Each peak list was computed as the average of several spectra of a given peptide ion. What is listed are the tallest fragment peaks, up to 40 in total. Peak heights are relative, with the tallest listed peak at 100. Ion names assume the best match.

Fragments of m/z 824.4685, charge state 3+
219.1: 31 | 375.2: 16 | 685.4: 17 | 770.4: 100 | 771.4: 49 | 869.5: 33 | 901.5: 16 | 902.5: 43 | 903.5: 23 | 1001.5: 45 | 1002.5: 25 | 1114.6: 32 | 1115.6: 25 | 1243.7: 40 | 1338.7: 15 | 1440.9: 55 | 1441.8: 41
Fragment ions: y8 770.4; y8 isotope 771.4; y9 869.5; b9-17 901.5; b13 1338.7; y14 1440.9; y14 isotope 1441.8
Possible identities: {"DVVDALAPHLPPIYTVGPLASVVK": "60%"}

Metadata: The sample was sourced from Zea mays. Fragmentation: HCD. Fragments were measured at unit resolution, so match them within 0.5 m/z.